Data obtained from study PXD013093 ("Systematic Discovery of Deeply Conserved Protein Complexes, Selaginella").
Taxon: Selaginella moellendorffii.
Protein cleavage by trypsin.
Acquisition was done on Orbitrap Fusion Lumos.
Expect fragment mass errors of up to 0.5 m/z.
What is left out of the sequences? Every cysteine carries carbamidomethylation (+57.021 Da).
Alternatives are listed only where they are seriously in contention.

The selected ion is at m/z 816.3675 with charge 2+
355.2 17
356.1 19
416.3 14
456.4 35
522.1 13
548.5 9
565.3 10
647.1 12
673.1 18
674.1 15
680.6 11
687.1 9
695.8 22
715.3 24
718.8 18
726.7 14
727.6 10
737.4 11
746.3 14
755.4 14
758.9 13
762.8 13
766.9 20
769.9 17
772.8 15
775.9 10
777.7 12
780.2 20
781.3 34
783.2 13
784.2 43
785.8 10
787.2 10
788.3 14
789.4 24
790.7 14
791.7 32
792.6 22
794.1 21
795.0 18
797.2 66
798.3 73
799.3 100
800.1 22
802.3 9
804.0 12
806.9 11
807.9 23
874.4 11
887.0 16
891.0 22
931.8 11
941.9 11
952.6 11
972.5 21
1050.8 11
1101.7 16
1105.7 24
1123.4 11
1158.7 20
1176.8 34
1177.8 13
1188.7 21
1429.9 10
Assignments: y4 456.4, y11 1101.7, y12 +S 1188.7, b13 1176.8, b15 +PR 1429.9, b13-H2O 1158.7, a5 416.3, b13 13C 1177.8
Putative peptide: DASGISGSGQDSNPRPS
Confidence: 90%
Modifications: none
Calculated monoisotopic mass: 1630.7183 Da
Matched intensity: 13%
Backbone bonds with an ion: 4 of 16
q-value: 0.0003
From protein: Phytanoyl-CoA dioxygenase (SELMODRAFT_440351, D8RB69)
Location: 231-247
Taxon: Selaginella moellendorffii
Neutral mass: 1630.720 Da